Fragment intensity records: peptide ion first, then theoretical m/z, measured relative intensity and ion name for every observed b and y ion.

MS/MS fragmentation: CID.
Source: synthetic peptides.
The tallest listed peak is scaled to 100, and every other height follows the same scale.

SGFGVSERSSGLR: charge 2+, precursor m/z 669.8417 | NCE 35
MZ 288.203 INT 3 y2
MZ 292.129 INT 10 b3
MZ 338.198 INT 61 y6^2
MZ 345.224 INT 11 y3
MZ 349.151 INT 32 b4
MZ 432.257 INT 21 y4
MZ 446.236 INT 9 y8^2
MZ 448.219 INT 19 b5
MZ 454.217 INT 5 b9^2
MZ 495.770 INT 11 y9^2
MZ 497.733 INT 5 b10^2
MZ 519.289 INT 76 y5
MZ 524.281 INT 19 y10^2
MZ 535.251 INT 6 b6
MZ 582.786 INT 5 b12^2
MZ 597.815 INT 23 y11^2
MZ 626.326 INT 28 y12^2
MZ 664.294 INT 1 b7
MZ 675.390 INT 19 y6
MZ 804.432 INT 5 y7
MZ 820.395 INT 31 b8
MZ 891.464 INT 13 y8
MZ 907.427 INT 16 b9
MZ 990.533 INT 3 y9
MZ 994.459 INT 16 b10
MZ 1047.554 INT 3 y10
MZ 1051.480 INT 26 b11
MZ 1164.564 INT 100 b12
MZ 1194.623 INT 1 y11

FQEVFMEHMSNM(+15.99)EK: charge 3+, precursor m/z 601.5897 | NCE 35
MZ 212.099 INT 1 y3^2
MZ 269.121 INT 1 y4^2
MZ 276.134 INT 11 b2
MZ 276.155 INT 11 y2
MZ 378.157 INT 1 y6^2
MZ 405.177 INT 3 b3
MZ 423.191 INT 1 y3
MZ 504.245 INT 2 b4
MZ 511.208 INT 1 y8^2
MZ 537.234 INT 1 y4
MZ 576.728 INT 3 y9^2
MZ 590.252 INT 28 b9^2
MZ 624.266 INT 1 y5
MZ 650.262 INT 14 y10^2
MZ 651.314 INT 2 b5
MZ 690.789 INT 1 b11^2
MZ 699.796 INT 12 y11^2
MZ 755.306 INT 20 y6
MZ 764.307 INT 100 b12^2
MZ 764.317 INT 100 y12^2
MZ 782.354 INT 1 b6
MZ 828.347 INT 4 y13^2
MZ 828.828 INT 4 b13^2
MZ 892.365 INT 1 y7
MZ 911.397 INT 1 b7
MZ 1021.408 INT 1 y8
MZ 1048.456 INT 1 b8
MZ 1152.448 INT 1 y9
MZ 1299.517 INT 1 y10
MZ 1380.571 INT 1 b11

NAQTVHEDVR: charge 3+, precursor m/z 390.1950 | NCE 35
MZ 175.119 INT 1 y1
MZ 186.087 INT 13 b2
MZ 195.111 INT 1 y3^2
MZ 274.187 INT 22 y2
MZ 314.146 INT 5 b3
MZ 326.164 INT 2 b6^2
MZ 328.162 INT 8 y5^2
MZ 377.696 INT 11 y6^2
MZ 415.194 INT 1 b4
MZ 428.220 INT 26 y7^2
MZ 448.199 INT 12 b8^2
MZ 492.249 INT 100 y8^2
MZ 497.733 INT 1 b9^2
MZ 514.262 INT 1 b5
MZ 518.257 INT 2 y4
MZ 527.767 INT 24 y9^2
MZ 651.321 INT 1 b6
MZ 655.316 INT 1 y5
MZ 895.390 INT 1 b8

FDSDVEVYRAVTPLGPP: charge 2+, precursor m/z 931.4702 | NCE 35
MZ 270.145 INT 3 y3
MZ 350.135 INT 1 b3
MZ 383.229 INT 1 y4
MZ 465.162 INT 2 b4
MZ 480.282 INT 56 y5
MZ 564.230 INT 2 b5
MZ 581.329 INT 63 y6
MZ 641.309 INT 1 b11^2
MZ 649.859 INT 1 y12^2
MZ 680.398 INT 3 y7
MZ 691.833 INT 1 b12^2
MZ 693.273 INT 1 b6
MZ 699.393 INT 1 y13^2
MZ 751.435 INT 6 y8
MZ 792.341 INT 4 b7
MZ 825.412 INT 5 b15^2
MZ 873.938 INT 76 b16^2
MZ 907.536 INT 13 y9
MZ 955.404 INT 4 b8
MZ 1070.599 INT 8 y10
MZ 1111.505 INT 9 b9
MZ 1169.668 INT 5 y11
MZ 1182.543 INT 6 b10
MZ 1281.611 INT 100 b11
MZ 1298.710 INT 5 y12
MZ 1382.659 INT 97 b12
MZ 1397.779 INT 2 y13
MZ 1479.711 INT 1 b13
MZ 1592.796 INT 17 b14
MZ 1599.838 INT 1 y15
MZ 1649.817 INT 25 b15

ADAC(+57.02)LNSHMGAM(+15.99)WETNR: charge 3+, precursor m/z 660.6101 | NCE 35
MZ 187.071 INT 1 b2
MZ 258.108 INT 7 b3
MZ 260.130 INT 2 y4^2
MZ 289.162 INT 3 y2
MZ 353.169 INT 7 y5^2
MZ 390.210 INT 23 y3
MZ 418.139 INT 13 b4
MZ 426.687 INT 16 y6^2
MZ 435.182 INT 2 b8^2
MZ 462.206 INT 14 y7^2
MZ 490.716 INT 5 y8^2
MZ 519.252 INT 37 y4
MZ 529.213 INT 8 b10^2
MZ 531.223 INT 19 b5
MZ 556.237 INT 10 y9^2
MZ 564.732 INT 10 b11^2
MZ 638.249 INT 41 b12^2
MZ 645.266 INT 9 b6
MZ 668.282 INT 10 y11^2
MZ 705.331 INT 45 y5
MZ 725.304 INT 95 y12^2
MZ 731.289 INT 21 b13^2
MZ 732.298 INT 5 b7
MZ 781.846 INT 100 y13^2
MZ 795.810 INT 17 b14^2
MZ 846.334 INT 6 b15^2
MZ 852.367 INT 16 y6
MZ 861.861 INT 67 y14^2
MZ 869.357 INT 6 b8
MZ 897.379 INT 70 y15^2
MZ 903.356 INT 2 b16^2
MZ 923.404 INT 8 y7
MZ 954.893 INT 7 y16^2
MZ 980.425 INT 7 y8
MZ 1000.398 INT 3 b9
MZ 1057.419 INT 10 b10
MZ 1111.466 INT 4 y9
MZ 1128.456 INT 10 b11
MZ 1275.491 INT 4 b12

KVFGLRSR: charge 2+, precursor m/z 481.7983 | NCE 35
MZ 175.119 INT 65 y1
MZ 228.171 INT 16 b2
MZ 262.151 INT 26 y2
MZ 266.172 INT 11 y4^2
MZ 273.176 INT 5 b5^2
MZ 351.227 INT 17 b6^2
MZ 368.217 INT 100 y6^2
MZ 375.239 INT 34 b3
MZ 417.751 INT 94 y7^2
MZ 418.252 INT 94 y3
MZ 432.261 INT 30 b4
MZ 531.336 INT 23 y4
MZ 545.345 INT 21 b5
MZ 588.358 INT 56 y5
MZ 701.446 INT 23 b6
MZ 735.426 INT 63 y6
MZ 788.478 INT 32 b7
MZ 834.494 INT 27 y7

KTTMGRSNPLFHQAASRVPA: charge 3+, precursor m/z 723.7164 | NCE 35
MZ 230.150 INT 1 b2
MZ 260.133 INT 1 b5^2
MZ 265.158 INT 1 y5^2
MZ 286.176 INT 4 y3
MZ 331.198 INT 1 b3
MZ 336.195 INT 1 y7^2
MZ 338.184 INT 1 b6^2
MZ 400.225 INT 3 y8^2
MZ 438.721 INT 3 b8^2
MZ 442.277 INT 5 y4
MZ 462.238 INT 2 b4
MZ 468.754 INT 23 y9^2
MZ 487.248 INT 4 b9^2
MZ 519.260 INT 1 b5
MZ 529.309 INT 20 y5
MZ 542.288 INT 10 y10^2
MZ 543.790 INT 9 b10^2
MZ 600.346 INT 35 y6
MZ 617.324 INT 28 b11^2
MZ 647.357 INT 17 y12^2
MZ 671.383 INT 90 y7
MZ 675.361 INT 7 b6
MZ 685.854 INT 79 b12^2
MZ 704.378 INT 10 y13^2
MZ 749.883 INT 75 b13^2
MZ 762.393 INT 2 b7
MZ 785.401 INT 24 b14^2
MZ 799.442 INT 63 y8
MZ 820.920 INT 12 b15^2
MZ 825.945 INT 2 y15^2
MZ 854.456 INT 5 y16^2
MZ 864.436 INT 6 b16^2
MZ 876.436 INT 9 b8
MZ 936.501 INT 24 y9
MZ 942.487 INT 24 b17^2
MZ 970.500 INT 29 y18^2
MZ 973.488 INT 4 b9
MZ 992.021 INT 100 b18^2
MZ 1021.023 INT 54 y19^2
MZ 1040.547 INT 1 b19^2
MZ 1083.569 INT 15 y10
MZ 1086.572 INT 11 b10
MZ 1196.653 INT 1 y11
MZ 1233.641 INT 18 b11
MZ 1293.706 INT 1 y12
MZ 1370.700 INT 1 b12
MZ 1494.781 INT 1 y14

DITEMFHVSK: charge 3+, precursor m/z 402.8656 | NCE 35
MZ 147.113 INT 1 y1
MZ 167.110 INT 1 y3^2
MZ 229.118 INT 16 b2
MZ 234.145 INT 1 y2
MZ 235.640 INT 1 y4^2
MZ 309.174 INT 1 y5^2
MZ 330.166 INT 1 b3
MZ 333.213 INT 1 y3
MZ 374.694 INT 3 y6^2
MZ 437.692 INT 1 b7^2
MZ 439.215 INT 7 y7^2
MZ 459.209 INT 1 b4
MZ 470.272 INT 1 y4
MZ 489.739 INT 100 y8^2
MZ 530.742 INT 1 b9^2
MZ 546.281 INT 1 y9^2
MZ 590.249 INT 1 b5
MZ 617.341 INT 1 y5
MZ 737.317 INT 1 b6
MZ 748.381 INT 1 y6
MZ 877.424 INT 1 y7